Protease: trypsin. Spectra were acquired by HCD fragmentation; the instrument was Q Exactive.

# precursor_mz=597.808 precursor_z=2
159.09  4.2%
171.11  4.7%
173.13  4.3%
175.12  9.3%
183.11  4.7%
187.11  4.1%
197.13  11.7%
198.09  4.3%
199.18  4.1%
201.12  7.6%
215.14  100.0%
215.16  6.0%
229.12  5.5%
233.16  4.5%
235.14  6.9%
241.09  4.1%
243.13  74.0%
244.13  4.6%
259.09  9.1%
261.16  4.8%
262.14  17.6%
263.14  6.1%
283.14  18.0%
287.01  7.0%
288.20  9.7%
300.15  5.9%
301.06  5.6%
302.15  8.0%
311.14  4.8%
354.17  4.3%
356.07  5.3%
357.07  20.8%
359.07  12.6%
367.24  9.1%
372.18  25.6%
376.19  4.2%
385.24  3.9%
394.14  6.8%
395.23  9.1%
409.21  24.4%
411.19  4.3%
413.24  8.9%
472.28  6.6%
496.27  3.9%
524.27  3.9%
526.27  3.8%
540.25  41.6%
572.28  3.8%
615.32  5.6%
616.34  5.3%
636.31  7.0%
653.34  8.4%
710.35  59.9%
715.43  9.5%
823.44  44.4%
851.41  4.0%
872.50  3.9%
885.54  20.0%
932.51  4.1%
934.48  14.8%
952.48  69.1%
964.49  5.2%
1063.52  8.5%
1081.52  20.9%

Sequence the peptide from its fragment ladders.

With m/z 597.808 and charge 2+, the precursor has a neutral mass of 1193.601 Da.

y ladder from the C-terminus, baseline water + proton = 19.018:
y2 262.14: +243.12 = a mass that would fit D + K, or R + S
y3 409.21: +147.07 = F
y4 540.25: +131.04 = M
y5 653.34: +113.09 = L/I
y6 710.35: +57.01 = G
y7 823.44: +113.09 = L/I
y8 952.48: +129.04 = E
y9 1081.52: +129.04 = E
MH+ - last y ion: 113.09 = L/I

b ladder (N-terminus first), start = proton (1.007):
b2 243.13: +242.12 = a mass that would fit E + L/I, or K + N
b3 372.18: +129.05 = E

Sequence with mass gaps: LEELGLMF<gap 243.12>. Each L may be isoleucine.

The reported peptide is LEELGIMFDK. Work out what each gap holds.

243.12: DK, 243.122 by calculation
Whole peptide: calculated 1193.600 Da, measured 1193.601.

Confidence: confident
Ion assignments: 171.11 = LG internal, 215.14 = a(2)+, 243.13 = b(2)+, 259.09 = EE internal, 262.14 = y(2)+, 300.15 = ELG internal, 302.15 = GIM internal, 354.17 = b(3)-H2O+, 372.18 = b(3)+, 394.14 = MFD internal, 409.21 = y(3)+, 413.24 = ELGI internal, 524.27 = b(5)-H2O+, 540.25 = y(4)+, 636.31 = y(5)-NH3+, 653.34 = y(5)+, 710.35 = y(6)+, 823.44 = y(7)+, 934.48 = y(8)-H2O+, 952.48 = y(8)+, 1063.52 = y(9)-H2O+, 1081.52 = y(9)+